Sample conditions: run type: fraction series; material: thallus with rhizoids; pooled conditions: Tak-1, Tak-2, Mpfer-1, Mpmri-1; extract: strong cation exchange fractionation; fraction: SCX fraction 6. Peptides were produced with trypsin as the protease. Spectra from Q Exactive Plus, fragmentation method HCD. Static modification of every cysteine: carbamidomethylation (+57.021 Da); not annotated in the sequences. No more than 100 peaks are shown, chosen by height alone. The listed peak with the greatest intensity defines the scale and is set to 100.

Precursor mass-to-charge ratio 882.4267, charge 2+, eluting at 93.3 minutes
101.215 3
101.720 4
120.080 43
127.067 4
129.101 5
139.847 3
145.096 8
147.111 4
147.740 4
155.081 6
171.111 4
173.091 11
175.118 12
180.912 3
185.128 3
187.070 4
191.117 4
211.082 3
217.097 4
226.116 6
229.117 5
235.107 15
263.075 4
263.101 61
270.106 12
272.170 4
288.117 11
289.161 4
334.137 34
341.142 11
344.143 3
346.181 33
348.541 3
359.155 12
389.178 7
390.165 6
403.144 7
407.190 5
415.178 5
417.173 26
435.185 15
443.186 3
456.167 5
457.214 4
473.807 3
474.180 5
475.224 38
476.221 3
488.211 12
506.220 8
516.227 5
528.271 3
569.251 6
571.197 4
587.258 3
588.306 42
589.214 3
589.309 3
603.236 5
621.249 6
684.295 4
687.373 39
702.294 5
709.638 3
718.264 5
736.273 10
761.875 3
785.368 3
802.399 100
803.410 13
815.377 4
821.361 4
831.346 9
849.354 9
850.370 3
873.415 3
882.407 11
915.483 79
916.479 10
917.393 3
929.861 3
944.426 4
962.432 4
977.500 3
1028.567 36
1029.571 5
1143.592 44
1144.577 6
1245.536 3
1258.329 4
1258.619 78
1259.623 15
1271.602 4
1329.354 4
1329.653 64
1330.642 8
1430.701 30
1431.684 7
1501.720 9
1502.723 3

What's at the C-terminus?
The residue is arginine (R).

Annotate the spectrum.
175.118  y1 +R
289.161  y2 +N
346.181  y3 +G
475.224  y4 +E
588.306  y5 +I
687.373  y6 +V
802.399  y7 +D
915.483  y8 +I
1028.567  y9 +L
1143.592  y10 +D
1258.619  y11 +D
1329.653  y12 +A
1430.701  y13 +T
263.101  b2 +FD
334.137  b3 +A
435.185  b4 +T
506.220  b5 +A
621.249  b6 +D
736.273  b7 +D
849.354  b8 +L
962.432  b9 +I
457.214  y4-H2O
785.368  y7-NH3
417.173  b4-H2O
488.211  b5-H2O
603.236  b6-H2O
718.264  b7-H2O
831.346  b8-H2O
944.426  b9-H2O
1271.602  b12-H2O
235.107  a2
407.190  a4
821.361  a8
873.415  prec-H2O++
145.096  AT-CO internal
155.081  AT-H2O internal
173.091  AT internal
187.070  DA internal
229.117  DL internal
270.106  DAT-H2O internal
288.117  DAT internal
344.143  DDL internal
359.155  DATA internal
403.144  TADD internal
415.178  ADDL internal
120.080  imm F
589.309  y5 13C
916.479  y8 13C
1029.571  y9 13C
1259.623  y11 13C

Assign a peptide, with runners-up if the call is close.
{"FDATADDLIDVIEGNR": "secure, 99%"}

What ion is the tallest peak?
It is y7 at m/z 802.399: the last 7 residues (DVIEGNR), charge 1+.